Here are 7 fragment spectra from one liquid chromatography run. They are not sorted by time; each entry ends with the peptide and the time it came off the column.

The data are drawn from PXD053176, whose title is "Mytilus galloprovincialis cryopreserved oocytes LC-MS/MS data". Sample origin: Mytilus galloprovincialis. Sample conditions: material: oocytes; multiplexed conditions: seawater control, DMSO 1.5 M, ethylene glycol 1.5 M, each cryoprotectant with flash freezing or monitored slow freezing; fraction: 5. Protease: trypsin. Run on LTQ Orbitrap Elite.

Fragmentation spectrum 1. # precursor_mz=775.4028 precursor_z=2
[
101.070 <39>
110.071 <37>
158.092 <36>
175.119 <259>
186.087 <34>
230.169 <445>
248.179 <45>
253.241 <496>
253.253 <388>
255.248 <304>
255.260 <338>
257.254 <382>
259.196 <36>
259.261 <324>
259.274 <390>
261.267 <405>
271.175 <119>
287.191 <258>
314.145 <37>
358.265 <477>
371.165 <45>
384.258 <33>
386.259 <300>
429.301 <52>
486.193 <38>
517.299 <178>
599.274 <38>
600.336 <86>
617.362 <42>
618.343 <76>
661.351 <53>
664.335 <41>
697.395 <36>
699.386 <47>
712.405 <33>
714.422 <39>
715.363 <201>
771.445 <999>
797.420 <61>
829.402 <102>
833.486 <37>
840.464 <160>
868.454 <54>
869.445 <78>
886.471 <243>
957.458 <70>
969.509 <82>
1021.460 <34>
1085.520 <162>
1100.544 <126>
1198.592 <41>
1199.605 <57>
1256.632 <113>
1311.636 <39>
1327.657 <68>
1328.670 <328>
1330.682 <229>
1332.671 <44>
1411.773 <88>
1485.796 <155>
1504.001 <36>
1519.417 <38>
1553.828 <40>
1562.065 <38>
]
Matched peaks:
m/z 771.445: y7
m/z 358.265: a2
m/z 230.169: cleaved tag
m/z 386.259: b2
m/z 175.119: y1
m/z 287.191: b1
m/z 886.471: y8
m/z 715.363: b5-CH4SO
m/z 517.299: b3
m/z 1085.520: b9-CH4SO
m/z 1100.544: y10-CH4SO
m/z 271.175: y2-NH3
m/z 829.402: b7-CH4SO
m/z 600.336: b4-CH4SO
m/z 969.509: y9-CH4SO
m/z 869.445: y8-NH3
m/z 957.458: b8-CH4SO
m/z 371.165: internal-GGQQ
m/z 664.335: b4
m/z 714.422: y6
m/z 101.070: immonium Q
m/z 314.145: internal-GQQ
m/z 259.196: a1
m/z 697.395: y6-NH3
m/z 158.092: y1-NH3
m/z 1021.460: b8
m/z 384.258: y3-NH3
Proposed peptide: [+229.1629]-GVMM[+15.9949]N[+0.9840]GGQQIIR, 0.98
Eluted at 96.9 min

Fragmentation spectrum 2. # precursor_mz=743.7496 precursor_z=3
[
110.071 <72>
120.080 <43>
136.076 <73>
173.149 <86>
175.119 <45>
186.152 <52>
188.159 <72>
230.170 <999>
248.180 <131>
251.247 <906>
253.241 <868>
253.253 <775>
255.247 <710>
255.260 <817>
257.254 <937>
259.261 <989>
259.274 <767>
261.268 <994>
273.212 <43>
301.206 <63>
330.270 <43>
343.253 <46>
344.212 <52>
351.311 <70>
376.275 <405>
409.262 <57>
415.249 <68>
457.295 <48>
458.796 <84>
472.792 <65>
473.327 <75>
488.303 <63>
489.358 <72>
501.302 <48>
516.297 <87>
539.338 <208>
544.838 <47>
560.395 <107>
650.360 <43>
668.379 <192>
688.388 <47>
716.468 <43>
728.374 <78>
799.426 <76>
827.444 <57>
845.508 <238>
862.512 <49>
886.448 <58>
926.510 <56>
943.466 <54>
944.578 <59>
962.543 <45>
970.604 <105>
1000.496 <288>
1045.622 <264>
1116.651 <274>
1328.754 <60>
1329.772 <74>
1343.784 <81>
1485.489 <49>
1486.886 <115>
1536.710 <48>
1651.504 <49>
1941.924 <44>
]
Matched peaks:
m/z 230.170: cleaved tag
m/z 376.275: y1
m/z 1000.496: y7
m/z 1116.651: b6
m/z 1045.622: b5
m/z 845.508: b3
m/z 539.338: y2
m/z 668.379: y3
m/z 1343.784: b9
m/z 799.426: y4
m/z 136.076: immonium Y
m/z 472.792: b4++
m/z 944.578: b4
m/z 886.448: y5
m/z 943.466: y6
m/z 716.468: b2
m/z 650.360: y3-H2O
Proposed peptide: [+229.1629]-K[+229.1629]EEVTALGGSMEYK[+229.1629], 0.99
Eluted at 109.9 min

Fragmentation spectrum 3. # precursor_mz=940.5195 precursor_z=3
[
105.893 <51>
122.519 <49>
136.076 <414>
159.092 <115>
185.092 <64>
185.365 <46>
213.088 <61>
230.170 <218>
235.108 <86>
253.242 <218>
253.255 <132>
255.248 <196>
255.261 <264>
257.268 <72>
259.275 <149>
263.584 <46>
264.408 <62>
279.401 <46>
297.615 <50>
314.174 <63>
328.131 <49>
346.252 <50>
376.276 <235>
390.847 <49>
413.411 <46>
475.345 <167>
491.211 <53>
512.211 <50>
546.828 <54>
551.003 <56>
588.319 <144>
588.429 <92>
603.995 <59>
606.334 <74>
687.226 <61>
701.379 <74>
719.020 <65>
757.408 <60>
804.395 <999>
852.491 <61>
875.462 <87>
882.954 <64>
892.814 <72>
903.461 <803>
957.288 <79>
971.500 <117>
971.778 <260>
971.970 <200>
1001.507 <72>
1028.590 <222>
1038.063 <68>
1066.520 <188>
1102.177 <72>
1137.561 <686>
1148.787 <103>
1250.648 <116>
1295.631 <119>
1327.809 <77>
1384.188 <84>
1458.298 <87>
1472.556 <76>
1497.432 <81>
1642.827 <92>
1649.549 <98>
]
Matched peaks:
m/z 804.395: b6
m/z 903.461: b7
m/z 1137.561: b9
m/z 136.076: immonium Y
m/z 376.276: y1
m/z 1028.590: y7
m/z 230.170: cleaved tag
m/z 1066.520: b8
m/z 475.345: y2
m/z 588.319: b4
m/z 1250.648: b10
m/z 159.092: immonium W
m/z 588.429: y3
m/z 875.462: a7
m/z 235.108: internal-YA
m/z 185.092: internal-PD-CO
m/z 213.088: internal-PD
Proposed peptide: [+229.1629]-GATETDVYAILLEWPDNNLVK[+229.1629], 0.90
Eluted at 205.6 min

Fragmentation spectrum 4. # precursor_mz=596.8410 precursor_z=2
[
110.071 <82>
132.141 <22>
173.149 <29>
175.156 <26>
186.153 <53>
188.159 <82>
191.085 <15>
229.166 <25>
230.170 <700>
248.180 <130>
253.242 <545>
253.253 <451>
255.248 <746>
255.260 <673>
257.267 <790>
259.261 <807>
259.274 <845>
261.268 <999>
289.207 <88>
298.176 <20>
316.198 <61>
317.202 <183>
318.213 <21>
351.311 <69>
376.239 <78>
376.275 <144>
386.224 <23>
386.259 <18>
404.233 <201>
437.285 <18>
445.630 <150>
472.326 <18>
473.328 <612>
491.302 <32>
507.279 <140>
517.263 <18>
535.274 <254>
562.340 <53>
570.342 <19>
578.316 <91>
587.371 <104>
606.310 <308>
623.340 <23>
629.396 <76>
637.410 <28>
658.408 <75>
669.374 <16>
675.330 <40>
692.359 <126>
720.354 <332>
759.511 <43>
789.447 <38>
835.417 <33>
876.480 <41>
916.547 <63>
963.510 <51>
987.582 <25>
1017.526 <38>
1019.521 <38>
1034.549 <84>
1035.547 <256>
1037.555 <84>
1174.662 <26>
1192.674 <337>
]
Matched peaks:
m/z 230.170: cleaved tag
m/z 473.328: y2
m/z 1192.674: p
m/z 720.354: b5
m/z 606.310: b4
m/z 535.274: b3
m/z 404.233: b2
m/z 317.202: b1
m/z 376.275: y1
m/z 507.279: a3
m/z 692.359: a5
m/z 587.371: y3
m/z 578.316: a4
m/z 289.207: a1
m/z 376.239: a2
m/z 658.408: y4
m/z 876.480: y6
m/z 789.447: y5
m/z 386.224: b2-H2O
m/z 570.342: y3-NH3
m/z 517.263: b3-H2O
Proposed peptide: [+229.1629]-SSMANPK[+229.1629], 0.99
Eluted at 66.8 min

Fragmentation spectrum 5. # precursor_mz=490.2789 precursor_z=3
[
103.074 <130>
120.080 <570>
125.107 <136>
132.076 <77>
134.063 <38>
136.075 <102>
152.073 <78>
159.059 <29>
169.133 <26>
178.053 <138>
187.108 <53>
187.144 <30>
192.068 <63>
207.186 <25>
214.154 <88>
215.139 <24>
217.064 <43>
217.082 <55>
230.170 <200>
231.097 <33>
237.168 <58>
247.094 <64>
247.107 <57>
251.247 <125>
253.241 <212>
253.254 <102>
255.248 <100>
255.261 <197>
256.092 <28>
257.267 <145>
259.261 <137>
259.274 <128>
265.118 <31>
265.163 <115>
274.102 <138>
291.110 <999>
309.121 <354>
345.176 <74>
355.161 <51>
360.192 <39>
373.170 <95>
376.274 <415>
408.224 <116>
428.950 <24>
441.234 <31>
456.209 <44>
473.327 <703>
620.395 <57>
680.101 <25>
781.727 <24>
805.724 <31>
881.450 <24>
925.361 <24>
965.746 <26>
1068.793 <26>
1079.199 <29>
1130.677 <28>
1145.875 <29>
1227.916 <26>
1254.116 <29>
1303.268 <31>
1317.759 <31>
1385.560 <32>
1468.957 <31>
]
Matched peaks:
m/z 473.327: y2
m/z 120.080: immonium F
m/z 376.274: y1
m/z 230.170: cleaved tag
m/z 274.102: internal-SEG
m/z 136.075: immonium Y
m/z 373.170: b4
m/z 345.176: a4
m/z 237.168: y2++
m/z 620.395: y3
m/z 187.108: b2
m/z 355.161: b4-H2O
m/z 256.092: internal-SEG-H2O
Proposed peptide: VSEGVYTLFPK[+229.1629], 0.99
Eluted at 130.0 min

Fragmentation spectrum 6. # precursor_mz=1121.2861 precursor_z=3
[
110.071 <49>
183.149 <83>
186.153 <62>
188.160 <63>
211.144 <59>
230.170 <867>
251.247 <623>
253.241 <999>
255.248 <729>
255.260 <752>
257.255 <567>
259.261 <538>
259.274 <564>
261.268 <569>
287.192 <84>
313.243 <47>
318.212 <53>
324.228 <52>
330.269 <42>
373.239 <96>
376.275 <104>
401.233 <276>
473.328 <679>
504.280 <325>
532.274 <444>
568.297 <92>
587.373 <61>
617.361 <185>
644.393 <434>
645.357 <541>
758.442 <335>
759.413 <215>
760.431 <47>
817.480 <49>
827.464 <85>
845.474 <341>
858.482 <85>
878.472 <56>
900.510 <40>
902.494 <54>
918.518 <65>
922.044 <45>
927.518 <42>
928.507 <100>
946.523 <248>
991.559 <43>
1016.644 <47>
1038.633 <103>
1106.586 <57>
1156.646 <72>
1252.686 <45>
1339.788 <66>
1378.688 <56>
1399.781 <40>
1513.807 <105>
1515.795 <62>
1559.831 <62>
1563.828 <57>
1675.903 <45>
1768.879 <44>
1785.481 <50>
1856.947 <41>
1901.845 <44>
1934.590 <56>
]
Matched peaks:
m/z 230.170: cleaved tag
m/z 473.328: y2
m/z 645.357: b4
m/z 532.274: b3
m/z 644.393: y4
m/z 845.474: b6
m/z 758.442: b5
m/z 504.280: a3
m/z 401.233: b2
m/z 946.523: b7
m/z 759.413: y5
m/z 617.361: a4
m/z 1513.807: b12
m/z 376.275: y1
m/z 928.507: b7-H2O
m/z 373.239: a2
m/z 568.297: internal-PILED
m/z 858.482: y6
m/z 827.464: b6-H2O
m/z 287.192: b1
m/z 1156.646: b9
m/z 587.373: y3
m/z 1378.688: y10
m/z 324.228: internal-PIL
m/z 817.480: a6
m/z 1252.686: b18++
Proposed peptide: [+229.1629]-GNMLLSTPILEDIK[+229.1629]IEYDVN[+0.9840]GNPK[+229.1629], 0.99
Eluted at 185.7 min

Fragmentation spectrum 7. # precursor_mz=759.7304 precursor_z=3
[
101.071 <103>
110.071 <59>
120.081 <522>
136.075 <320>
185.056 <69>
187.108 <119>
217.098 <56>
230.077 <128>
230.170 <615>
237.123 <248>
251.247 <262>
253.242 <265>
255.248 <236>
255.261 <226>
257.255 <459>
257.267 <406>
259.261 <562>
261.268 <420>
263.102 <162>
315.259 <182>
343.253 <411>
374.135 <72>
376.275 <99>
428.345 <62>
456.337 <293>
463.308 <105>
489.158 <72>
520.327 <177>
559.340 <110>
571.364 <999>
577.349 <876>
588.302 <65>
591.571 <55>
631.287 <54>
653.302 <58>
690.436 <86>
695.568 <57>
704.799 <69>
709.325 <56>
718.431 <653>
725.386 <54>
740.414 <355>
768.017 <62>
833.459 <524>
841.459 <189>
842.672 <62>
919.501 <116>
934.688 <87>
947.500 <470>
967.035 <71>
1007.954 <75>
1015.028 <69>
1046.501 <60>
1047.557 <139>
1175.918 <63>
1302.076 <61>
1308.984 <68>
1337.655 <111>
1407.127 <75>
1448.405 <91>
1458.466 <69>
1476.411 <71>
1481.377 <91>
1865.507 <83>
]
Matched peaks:
m/z 571.364: b3
m/z 577.349: y4
m/z 718.431: b4
m/z 230.170: cleaved tag
m/z 833.459: b5
m/z 120.081: immonium F
m/z 947.500: b6
m/z 343.253: b1
m/z 740.414: y5
m/z 136.075: immonium Y
m/z 456.337: b2
m/z 841.459: y6
m/z 315.259: a1
m/z 520.327: y3
m/z 263.102: internal-DF
m/z 230.077: internal-N[+0.9840]N
m/z 919.501: a6
m/z 1337.655: b9
m/z 559.340: y4-H2O
m/z 463.308: y2
m/z 101.071: immonium Q
m/z 376.275: y1
m/z 690.436: a4
m/z 428.345: a2
Proposed peptide: [+229.1629]-LIDFN[+0.9840]NQFDVTYGGSK[+229.1629], 0.98
Eluted at 167.3 min